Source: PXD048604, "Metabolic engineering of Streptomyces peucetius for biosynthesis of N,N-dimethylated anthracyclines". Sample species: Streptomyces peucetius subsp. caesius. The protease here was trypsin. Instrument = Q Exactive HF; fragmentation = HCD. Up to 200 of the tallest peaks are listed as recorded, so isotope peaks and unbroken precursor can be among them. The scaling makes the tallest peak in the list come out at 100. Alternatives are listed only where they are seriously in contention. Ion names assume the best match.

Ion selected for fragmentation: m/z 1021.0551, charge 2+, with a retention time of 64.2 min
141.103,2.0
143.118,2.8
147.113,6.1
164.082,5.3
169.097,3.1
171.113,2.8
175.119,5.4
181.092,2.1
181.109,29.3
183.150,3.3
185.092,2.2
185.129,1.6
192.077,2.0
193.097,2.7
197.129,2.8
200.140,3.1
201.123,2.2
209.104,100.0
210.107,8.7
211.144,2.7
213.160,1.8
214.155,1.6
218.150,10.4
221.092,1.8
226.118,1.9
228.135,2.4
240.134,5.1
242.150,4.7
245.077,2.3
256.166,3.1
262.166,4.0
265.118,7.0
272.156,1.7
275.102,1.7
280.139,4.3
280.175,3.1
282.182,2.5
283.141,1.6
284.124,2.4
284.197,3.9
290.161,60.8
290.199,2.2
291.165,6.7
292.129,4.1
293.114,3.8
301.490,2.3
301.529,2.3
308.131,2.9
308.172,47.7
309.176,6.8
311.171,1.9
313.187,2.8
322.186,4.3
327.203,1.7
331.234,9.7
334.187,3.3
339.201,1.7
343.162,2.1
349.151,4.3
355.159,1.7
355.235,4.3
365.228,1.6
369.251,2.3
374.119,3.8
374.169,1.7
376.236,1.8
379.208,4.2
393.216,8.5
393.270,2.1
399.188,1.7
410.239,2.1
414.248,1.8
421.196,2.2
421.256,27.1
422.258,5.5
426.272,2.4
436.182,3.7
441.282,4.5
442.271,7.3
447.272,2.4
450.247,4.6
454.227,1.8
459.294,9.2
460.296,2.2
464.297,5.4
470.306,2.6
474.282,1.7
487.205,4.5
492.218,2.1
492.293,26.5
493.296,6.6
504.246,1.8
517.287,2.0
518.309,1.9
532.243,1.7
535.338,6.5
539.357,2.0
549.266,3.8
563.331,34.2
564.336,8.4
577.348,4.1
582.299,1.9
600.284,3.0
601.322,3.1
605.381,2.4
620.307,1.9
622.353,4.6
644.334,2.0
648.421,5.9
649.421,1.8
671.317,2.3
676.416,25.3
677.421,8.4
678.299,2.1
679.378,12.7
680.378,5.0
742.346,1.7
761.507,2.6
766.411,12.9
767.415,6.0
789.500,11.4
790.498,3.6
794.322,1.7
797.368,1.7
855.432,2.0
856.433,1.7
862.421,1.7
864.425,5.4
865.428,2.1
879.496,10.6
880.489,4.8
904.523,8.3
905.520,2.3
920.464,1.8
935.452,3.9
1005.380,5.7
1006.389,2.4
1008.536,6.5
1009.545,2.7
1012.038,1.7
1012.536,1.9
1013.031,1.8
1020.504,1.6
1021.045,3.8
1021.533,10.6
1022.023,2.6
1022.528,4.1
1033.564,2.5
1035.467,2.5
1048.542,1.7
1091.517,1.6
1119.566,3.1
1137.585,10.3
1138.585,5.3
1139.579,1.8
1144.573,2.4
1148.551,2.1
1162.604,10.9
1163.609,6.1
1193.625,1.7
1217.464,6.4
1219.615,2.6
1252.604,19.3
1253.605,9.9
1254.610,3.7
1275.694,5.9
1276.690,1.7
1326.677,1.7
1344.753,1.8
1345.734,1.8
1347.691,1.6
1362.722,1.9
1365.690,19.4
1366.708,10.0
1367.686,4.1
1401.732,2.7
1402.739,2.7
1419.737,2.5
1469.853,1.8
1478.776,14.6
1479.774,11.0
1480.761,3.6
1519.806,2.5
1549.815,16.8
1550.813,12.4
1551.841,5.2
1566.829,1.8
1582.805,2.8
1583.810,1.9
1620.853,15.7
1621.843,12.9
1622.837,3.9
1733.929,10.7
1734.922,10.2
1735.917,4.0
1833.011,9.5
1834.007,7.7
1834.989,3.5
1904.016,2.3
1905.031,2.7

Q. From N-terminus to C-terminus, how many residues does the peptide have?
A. 19 residues long.

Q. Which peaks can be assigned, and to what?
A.
y1 +K	147.11
y2 +A	218.15
y3 +L	331.23
y4 +Q	459.29
y5 +Y	622.35
y6 +G	679.38
y7 +S	766.41
y8 +L	879.50
y9 +E	1008.54
y10 +E	1137.59
y11 +D	1252.60
y12 +L	1365.69
y13 +L	1478.78
y14 +A	1549.82
y15 +A	1620.85
y16 +L	1733.93
y17 +V	1833.01
b2 +HA	209.10
b3 +V	308.17
b4 +L	421.26
b5 +A	492.29
b6 +A	563.33
b7 +L	676.42
b8 +L	789.50
b9 +D	904.52
b10 +E	1033.56
b10²⁺	517.29
b11 +E	1162.60
b12 +L	1275.69
b13 +S	1362.72
b14 +G	1419.74
b15 +Y	1582.81
y2-H2O	200.14
y2-NH3	201.12
y4-H2O	441.28
y4-NH3	442.27
y10-H2O	1119.57
y12-H2O	1347.69
b3-H2O	290.16
b5-H2O	474.28
b14-H2O	1401.73
a2	181.11
a3	280.18
a5	464.30
a6	535.34
a7	648.42
a8	761.51
precursor-H2O²⁺	1012.04
int(AV-CO)	143.12
int(AV)	171.11
int(LA)	185.13
int(GY-CO)	193.10
int(VL)	213.16
int(QL-CO)	214.16
int(GY)	221.09
int(QL)	242.15
int(DE)	245.08
int(LAA)	256.17
int(AVL)	284.20
int(YQ)	292.13
int(QLA)	313.19
int(GYQ)	349.15
int(AVLA)	355.24
int(LAAL)	369.25
int(DEE)	374.12
int(SGYQ)	436.18
int(LDEE)	487.21
b2+i	210.11
b3-H2O+i	291.17
b3+i	309.18
b4+i	422.26
y4+i	460.30
b5+i	493.30
b6+i	564.34
a7+i	649.42
b7+i	677.42
y6+i	680.38
y7+i	767.42
b8+i	790.50
b9+i	905.52
y9+i	1009.55
precursor-H2O²⁺+i	1012.54
precursor-H2O²⁺+2i	1013.03
y10+i	1138.59
y10+2i	1139.58
b11+i	1163.61
y11+i	1253.61
y11+2i	1254.61
b12+i	1276.69
b14-H2O+i	1402.74
y13+i	1479.77
y14+i	1550.81
b15+i	1583.81
y15+i	1621.84
y15+2i	1622.84
y16+i	1734.92
y16+2i	1735.92
y17+i	1834.01

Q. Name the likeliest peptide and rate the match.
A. HAVLAALLDEELSGYQLAK
P(correct): 99%

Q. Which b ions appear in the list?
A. b2, b3, b4, b5, b6, b7, b8, b9, b10, b11, b12, b13, b14 and b15.

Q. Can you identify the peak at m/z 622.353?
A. m/z 622.353 is labelled y5, which refers to the last 5 residues (YQLAK), charge 1+.

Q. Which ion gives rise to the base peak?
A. The ion b2 gives the peak at m/z 209.104; it corresponds to the first 2 residues (HA), charge 1+.

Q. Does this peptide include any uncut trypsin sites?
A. Count: 0.